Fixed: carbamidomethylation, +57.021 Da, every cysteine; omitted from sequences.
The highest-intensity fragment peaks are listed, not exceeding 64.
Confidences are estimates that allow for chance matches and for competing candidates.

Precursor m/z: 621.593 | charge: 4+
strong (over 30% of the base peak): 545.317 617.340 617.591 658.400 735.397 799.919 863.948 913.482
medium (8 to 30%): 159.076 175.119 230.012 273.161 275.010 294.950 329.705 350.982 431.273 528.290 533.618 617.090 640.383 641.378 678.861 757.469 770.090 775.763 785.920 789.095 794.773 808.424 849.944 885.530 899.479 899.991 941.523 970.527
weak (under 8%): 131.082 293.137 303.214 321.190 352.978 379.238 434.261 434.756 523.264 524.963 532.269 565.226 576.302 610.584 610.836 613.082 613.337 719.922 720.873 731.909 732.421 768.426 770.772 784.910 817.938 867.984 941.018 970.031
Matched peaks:
175.119 → y1 +R
303.214 → y2 +K
431.273 → y3 +Q
545.317 → y4 +N
273.161 → y4^2+
658.400 → y5 +L
329.705 → y5^2+
757.469 → y6 +V
379.238 → y6^2+
885.530 → y7 +Q
719.922 → y12^2+
640.383 → y16^3+
775.763 → y20^3+
794.773 → y21^3+ +G
159.076 → b2 +TG
565.226 → b6
523.264 → b10^2+
678.861 → b13^2+ +PTL
735.397 → b14^2+ +L
799.919 → b15^2+ +E
533.618 → b15^3+
863.948 → b16^2+ +Q
576.302 → b16^3+
913.482 → b17^2+ +V
970.031 → b18^2+ +L
528.290 → y4-NH3
641.378 → y5-NH3
321.190 → y5-NH3^2+
434.756 → y7-NH3^2+
131.082 → a2
617.090 → parent-H2O^4+
617.340 → parent-NH3^4+
617.591 → parent-NH3^4+ isotope
Suggested sequence: TGSFGDRPARPTLLEQVLNQKR
Reliability: 99%
Alternative assignments: nothing close
Modifications: none | Chemical formula: C107H179N35O33 | Order taken from the database: S3-D6, R7-R10, P11-L13

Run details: The sample derives from Homo sapiens. Protease: trypsin. How were the ions fragmented? By HCD.